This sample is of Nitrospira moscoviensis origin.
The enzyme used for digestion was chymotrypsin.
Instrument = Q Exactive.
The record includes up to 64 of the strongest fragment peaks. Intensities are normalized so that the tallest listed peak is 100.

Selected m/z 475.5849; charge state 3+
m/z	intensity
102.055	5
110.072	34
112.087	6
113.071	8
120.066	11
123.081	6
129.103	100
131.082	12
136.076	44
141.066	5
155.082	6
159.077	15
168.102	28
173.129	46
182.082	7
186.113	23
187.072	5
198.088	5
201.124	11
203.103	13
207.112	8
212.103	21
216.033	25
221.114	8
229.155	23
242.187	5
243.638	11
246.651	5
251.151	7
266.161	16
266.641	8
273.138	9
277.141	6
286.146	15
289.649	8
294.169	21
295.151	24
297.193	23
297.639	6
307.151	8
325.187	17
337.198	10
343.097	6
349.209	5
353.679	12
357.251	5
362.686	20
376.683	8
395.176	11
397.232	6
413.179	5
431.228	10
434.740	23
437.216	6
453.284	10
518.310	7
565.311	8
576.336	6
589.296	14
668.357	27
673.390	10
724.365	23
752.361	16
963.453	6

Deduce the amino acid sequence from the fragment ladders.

The 3+ precursor ion, m/z 475.5849, has neutral mass 1423.733 Da.

y ions read from the C-terminal end; the starting point is water plus a proton (19.018):
y1 120.066: +101.048 = T
y2 221.114: +101.048 = T
y3 349.209: +128.095 = K
y? 576.336: +227.127 = a gap, perhaps A + R, or L/I + N, or Q + V
y? 673.390: +97.054 = P
The last y ion falls 751.35 short of MH+, which corresponds to unidentified residues

In the b series, reading runs from the N-terminus and begins at a proton (1.007):
b2 294.169: +293.162 = a gap, perhaps H + R
b3 431.228: +137.059 = H
b5 589.296: +158.068 = a gap, perhaps A + S, or G + T
b6 752.361: +163.065 = Y
b? 963.453: +211.092 = a gap, perhaps N + P

The complement of y 576.336 lies 114.04 from b 963.453: maybe N, or G + G
The complement of y 349.209 lies 113.09 from b 963.453: L/I

Together the steps give <gap 293.162>H<gap 158.068>YP<gap 114.04>LKTT, with each open stretch written as its mass. Mass does not tell L from I, so L stands for either.

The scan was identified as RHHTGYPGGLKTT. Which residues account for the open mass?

Gap 293.162 -> RH (293.160)
Gap 158.068 -> TG (158.069)
Gap 114.04 -> GG (114.043)
The peptide's calculated mass is 1423.732 Da.

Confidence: near certain, 99%
Marked peaks:
- 102.055: y1-H2O
- 110.072: immonium H
- 112.087: immonium R-NH3
- 120.066: y1
- 136.076: immonium Y
- 203.103: y2-H2O
- 207.112: b3-H2O²⁺
- 212.103: internal-PGG
- 221.114: y2
- 266.641: b4²⁺
- 277.141: b2-NH3
- 286.146: b5-H2O²⁺
- 294.169: b2
- 295.151: b5²⁺
- 325.187: internal-PGGL
- 337.198: y7²⁺
- 349.209: y3
- 376.683: b6²⁺
- 431.228: b3
- 453.284: internal-PGGLK
- 576.336: y6
- 589.296: b5
- 673.390: y7
- 724.365: a6
- 752.361: b6
- 963.453: b9